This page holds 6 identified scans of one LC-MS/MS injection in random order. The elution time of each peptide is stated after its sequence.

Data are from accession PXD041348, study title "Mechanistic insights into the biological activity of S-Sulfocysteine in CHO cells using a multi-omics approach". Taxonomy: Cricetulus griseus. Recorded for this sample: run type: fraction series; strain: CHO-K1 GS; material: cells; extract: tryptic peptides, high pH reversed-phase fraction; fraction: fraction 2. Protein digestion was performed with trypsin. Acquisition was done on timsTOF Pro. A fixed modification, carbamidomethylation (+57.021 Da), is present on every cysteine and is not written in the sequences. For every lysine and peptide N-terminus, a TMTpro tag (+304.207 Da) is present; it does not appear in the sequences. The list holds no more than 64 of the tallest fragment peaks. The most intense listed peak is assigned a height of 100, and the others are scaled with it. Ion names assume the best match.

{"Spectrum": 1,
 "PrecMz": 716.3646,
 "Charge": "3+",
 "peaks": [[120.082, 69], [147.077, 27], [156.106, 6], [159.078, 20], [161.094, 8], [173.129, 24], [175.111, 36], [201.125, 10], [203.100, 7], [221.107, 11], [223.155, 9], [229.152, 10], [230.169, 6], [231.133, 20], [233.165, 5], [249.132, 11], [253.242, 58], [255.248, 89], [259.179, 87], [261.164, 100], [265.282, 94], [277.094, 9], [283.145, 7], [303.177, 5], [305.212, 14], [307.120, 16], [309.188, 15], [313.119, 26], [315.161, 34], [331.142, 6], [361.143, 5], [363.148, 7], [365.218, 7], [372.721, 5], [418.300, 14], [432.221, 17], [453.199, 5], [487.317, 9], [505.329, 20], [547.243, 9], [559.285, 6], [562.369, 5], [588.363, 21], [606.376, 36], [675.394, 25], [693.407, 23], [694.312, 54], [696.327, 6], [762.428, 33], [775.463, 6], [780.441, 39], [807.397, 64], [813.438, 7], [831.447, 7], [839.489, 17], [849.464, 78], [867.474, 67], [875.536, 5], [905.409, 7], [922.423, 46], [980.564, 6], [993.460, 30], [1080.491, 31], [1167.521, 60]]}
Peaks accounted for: y2 +QR (303.18) | y3 +E (432.22) | y4 +D (547.24) | y5 +F (694.31) | y6 +L (807.40) | y7 +D (922.42) | y8 +A (993.46) | y9 +S (1080.49) | y10 +S (1167.52) | b1 +L (418.30) | b2 +S (505.33) | b3 +T (606.38) | b4 +S (693.41) | b5 +S (780.44) | b6 +S (867.47) | b7 +I (980.56) | y7-NH3++ (453.20) | b2-H2O (487.32) | b3-H2O (588.36) | b4-H2O (675.39) | b5-H2O (762.43) | b6-H2O (849.46) | internal-STSS (363.15) | imm F (120.08) | cleaved tag (305.21)
Proposed sequence: LSTSSSISSADLFDEQR
Certainty: 99%
Also possible: -
Retention time: 116.2 min

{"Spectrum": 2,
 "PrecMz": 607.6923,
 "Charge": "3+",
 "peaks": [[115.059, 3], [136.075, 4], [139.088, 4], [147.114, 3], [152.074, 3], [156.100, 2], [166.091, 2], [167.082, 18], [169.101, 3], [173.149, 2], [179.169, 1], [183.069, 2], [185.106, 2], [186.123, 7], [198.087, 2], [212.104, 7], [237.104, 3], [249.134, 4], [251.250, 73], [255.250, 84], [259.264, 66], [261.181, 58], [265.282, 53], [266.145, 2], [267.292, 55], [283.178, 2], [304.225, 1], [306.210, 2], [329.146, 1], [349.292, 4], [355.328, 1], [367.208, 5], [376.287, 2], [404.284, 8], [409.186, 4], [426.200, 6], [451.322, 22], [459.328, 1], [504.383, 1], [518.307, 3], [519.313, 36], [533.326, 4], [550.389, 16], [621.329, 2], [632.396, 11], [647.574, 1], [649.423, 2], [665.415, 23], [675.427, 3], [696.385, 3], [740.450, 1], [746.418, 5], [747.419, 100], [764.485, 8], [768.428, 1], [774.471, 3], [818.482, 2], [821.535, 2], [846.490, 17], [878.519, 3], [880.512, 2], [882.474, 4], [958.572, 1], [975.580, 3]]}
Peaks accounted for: y1 +K (451.32) | y2 +V (550.39) | y3 +D (665.42) | y4 +V (764.49) | y5 +N (878.52) | y6 +P (975.58) | b1 +V (404.28) | b2 +D (519.31) | b3 +I (632.40) | b4 +D (747.42) | b5 +V (846.49) | a1 (376.29) | internal-NVD (329.15) | internal-DVPN (426.20)
Proposed sequence: VDIDVPNVDVK
Certainty: 99%
Also possible: -
Retention time: 123.7 min

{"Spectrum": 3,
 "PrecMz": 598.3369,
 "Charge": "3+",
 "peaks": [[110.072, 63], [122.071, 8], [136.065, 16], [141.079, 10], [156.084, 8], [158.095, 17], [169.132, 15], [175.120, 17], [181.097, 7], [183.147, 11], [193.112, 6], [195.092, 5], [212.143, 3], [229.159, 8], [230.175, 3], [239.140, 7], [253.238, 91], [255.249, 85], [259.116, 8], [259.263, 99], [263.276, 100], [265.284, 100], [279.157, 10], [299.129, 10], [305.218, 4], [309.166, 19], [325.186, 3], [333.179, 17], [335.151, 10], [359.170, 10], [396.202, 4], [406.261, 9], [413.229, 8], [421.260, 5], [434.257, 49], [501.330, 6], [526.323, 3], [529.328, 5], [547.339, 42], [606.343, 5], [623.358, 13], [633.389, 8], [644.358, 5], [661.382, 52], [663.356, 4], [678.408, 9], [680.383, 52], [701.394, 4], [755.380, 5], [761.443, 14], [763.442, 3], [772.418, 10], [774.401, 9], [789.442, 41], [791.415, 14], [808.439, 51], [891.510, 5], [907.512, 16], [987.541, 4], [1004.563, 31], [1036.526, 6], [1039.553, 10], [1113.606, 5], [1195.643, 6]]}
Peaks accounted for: y1 +R (175.12) | y3 +TH (413.23) | y5 +PL (623.36) | y6 +G (680.38) | y7 +Q (808.44) | y8 +V (907.51) | y9 +P (1004.56) | b1 +E (434.26) | b2 +L (547.34) | b3 +N (661.38) | b4 +Q (789.44) | b7 +PVQ (1113.61) | y1-NH3 (158.10) | y3-NH3 (396.20) | y5-NH3 (606.34) | y6-NH3 (663.36) | y7-NH3 (791.42) | y9-NH3 (987.54) | b2-H2O (529.33) | b3-NH3 (644.36) | b4-NH3 (772.42) | a1 (406.26) | a3 (633.39) | a4 (761.44) | internal-QPV (325.19) | imm H (110.07)
Proposed sequence: ELNQPVQGPLTHR
Certainty: 99%
Also possible: -
Retention time: 72.5 min

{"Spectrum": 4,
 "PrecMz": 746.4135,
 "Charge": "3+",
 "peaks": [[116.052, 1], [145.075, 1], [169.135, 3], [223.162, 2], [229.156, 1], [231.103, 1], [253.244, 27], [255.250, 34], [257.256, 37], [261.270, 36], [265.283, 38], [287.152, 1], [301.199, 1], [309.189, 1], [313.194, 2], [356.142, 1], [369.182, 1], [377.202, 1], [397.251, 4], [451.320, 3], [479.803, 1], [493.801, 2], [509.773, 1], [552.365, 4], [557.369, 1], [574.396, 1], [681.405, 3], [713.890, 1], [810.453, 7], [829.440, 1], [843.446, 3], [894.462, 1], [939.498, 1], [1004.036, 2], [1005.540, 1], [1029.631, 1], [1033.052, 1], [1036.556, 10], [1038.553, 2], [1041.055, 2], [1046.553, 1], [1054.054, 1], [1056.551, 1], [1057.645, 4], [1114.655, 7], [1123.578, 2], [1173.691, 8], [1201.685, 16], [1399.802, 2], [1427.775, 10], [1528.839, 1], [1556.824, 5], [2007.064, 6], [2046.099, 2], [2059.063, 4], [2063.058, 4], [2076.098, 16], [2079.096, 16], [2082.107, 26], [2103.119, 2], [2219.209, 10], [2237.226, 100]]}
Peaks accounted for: y1 +K (451.32) | y2 +T (552.37) | y3 +E (681.41) | y4 +E (810.45) | y5 +E (939.50) | y6 +P (1036.56) | y7 +S (1123.58) | b2 +RL (574.40) | b6++ (493.80) | b7 +A (1057.65) | b8 +G (1114.66) | b9 +S (1201.69) | b11 +PE (1427.78) | b12 +E (1556.82) | b13++ +E (843.45) | y6-H2O++ (509.77) | b2-NH3 (557.37) | a7 (1029.63) | a9 (1173.69) | a12 (1528.84) | p (2237.23)
Proposed sequence: RLPVSEAGSPEEETK
Certainty: 99%
Also possible: -
Retention time: 75.8 min

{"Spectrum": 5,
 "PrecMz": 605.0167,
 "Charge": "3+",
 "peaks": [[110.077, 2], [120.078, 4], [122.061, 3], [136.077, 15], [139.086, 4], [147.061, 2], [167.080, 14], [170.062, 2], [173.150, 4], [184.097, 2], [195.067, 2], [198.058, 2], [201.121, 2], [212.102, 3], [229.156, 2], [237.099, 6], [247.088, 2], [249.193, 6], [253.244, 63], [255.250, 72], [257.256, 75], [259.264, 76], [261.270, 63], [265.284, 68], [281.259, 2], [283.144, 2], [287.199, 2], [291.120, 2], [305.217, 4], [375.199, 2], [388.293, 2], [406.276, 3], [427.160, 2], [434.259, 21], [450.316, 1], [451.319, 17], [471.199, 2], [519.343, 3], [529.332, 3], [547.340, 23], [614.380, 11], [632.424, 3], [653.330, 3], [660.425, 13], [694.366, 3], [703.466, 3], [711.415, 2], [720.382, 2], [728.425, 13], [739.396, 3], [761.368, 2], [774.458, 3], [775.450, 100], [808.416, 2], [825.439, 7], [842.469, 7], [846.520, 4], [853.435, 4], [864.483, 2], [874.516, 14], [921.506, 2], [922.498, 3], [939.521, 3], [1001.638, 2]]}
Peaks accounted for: y1 +K (451.32) | y2 +Y (614.38) | y3 +N (728.43) | y4 +N (842.47) | y5 +P (939.52) | b1 +E (434.26) | b2 +L (547.34) | b3 +L (660.43) | b4 +D (775.45) | b5 +V (874.52) | y4-NH3 (825.44) | y5-NH3 (922.50) | b2-H2O (529.33) | a2 (519.34) | a3 (632.42) | a5 (846.52) | imm Y (136.08)
Proposed sequence: ELLDVPNNYK
Certainty: 99%
Also possible: -
Retention time: 112.6 min

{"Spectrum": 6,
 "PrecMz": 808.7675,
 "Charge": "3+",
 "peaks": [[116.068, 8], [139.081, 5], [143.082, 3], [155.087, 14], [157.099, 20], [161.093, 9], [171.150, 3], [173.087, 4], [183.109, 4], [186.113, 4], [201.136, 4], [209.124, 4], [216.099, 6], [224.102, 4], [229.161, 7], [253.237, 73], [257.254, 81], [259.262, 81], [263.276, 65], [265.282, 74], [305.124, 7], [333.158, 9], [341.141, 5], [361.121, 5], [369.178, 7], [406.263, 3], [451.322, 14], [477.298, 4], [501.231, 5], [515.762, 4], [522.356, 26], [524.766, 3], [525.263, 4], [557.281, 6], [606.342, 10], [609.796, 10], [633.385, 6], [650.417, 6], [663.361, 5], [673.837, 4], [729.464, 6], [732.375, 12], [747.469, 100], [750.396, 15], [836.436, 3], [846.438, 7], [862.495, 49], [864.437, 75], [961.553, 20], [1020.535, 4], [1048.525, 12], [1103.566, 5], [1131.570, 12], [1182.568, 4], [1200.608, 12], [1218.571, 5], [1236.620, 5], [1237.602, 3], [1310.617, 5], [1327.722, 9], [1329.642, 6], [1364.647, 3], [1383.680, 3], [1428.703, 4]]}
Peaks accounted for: y1 +K (451.32) | y2 +A (522.36) | y3 +Q (650.42) | y4 +P (747.47) | y5 +D (862.50) | y6 +V (961.55) | b1 +T (406.26) | b2 +A (477.30) | b3 +E (606.34) | b4 +G (663.36) | b5 +S (750.40) | b7 +GG (864.44) | b9 +PS (1048.53) | b12 +TSQ (1364.65) | y3-NH3 (633.39) | b5-H2O (732.38) | b7-H2O (846.44) | b10-H2O (1131.57) | a9 (1020.54) | internal-PSTSQ (501.23)
Proposed sequence: TAEGSGGPSTSQVVDPQAK
Certainty: 99%
Also possible: -
Retention time: 77.0 min